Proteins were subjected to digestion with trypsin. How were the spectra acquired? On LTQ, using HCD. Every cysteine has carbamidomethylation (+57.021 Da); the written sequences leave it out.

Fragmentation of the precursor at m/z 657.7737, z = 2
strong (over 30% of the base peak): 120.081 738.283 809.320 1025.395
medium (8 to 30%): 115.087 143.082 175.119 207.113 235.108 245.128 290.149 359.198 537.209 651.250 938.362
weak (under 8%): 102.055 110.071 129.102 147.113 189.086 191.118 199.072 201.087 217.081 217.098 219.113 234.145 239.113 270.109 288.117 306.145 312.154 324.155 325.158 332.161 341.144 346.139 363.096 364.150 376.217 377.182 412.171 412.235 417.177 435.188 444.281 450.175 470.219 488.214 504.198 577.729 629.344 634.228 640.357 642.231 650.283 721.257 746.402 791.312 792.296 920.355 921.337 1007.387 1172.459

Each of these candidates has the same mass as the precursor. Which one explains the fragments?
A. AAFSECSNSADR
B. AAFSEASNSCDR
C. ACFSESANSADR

B.

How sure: 0.99
Peak identities:
102.055: imm(E)
115.087: a2
120.081: imm(F)
143.082: b2
175.119: y1
189.086: internal SE-CO
191.118: internal AF-CO
199.072: internal SE-H2O
201.087: internal EA
207.113: internal FS-CO
217.081: internal SE
217.098: internal FS-H2O
219.113: internal AF
235.108: internal FS
270.109: internal SEA-H2O
288.117: internal SEA
290.149: b3
306.145: internal AFS
346.139: internal FSE-H2O
363.096: internal SCD
364.150: internal FSE
377.182: b4
435.188: internal AFSE
450.175: y3
488.214: b5-H2O
504.198: y9-H2O 2+
537.209: y4
577.729: y10-H2O 2+
634.228: y5-NH3
651.250: y5
721.257: y6-NH3
738.283: y6
791.312: y7-H2O
792.296: y7-NH3
809.320: y7
920.355: y8-H2O
921.337: y8-NH3
938.362: y8
1007.387: b10-H2O
1025.395: b10
1172.459: y10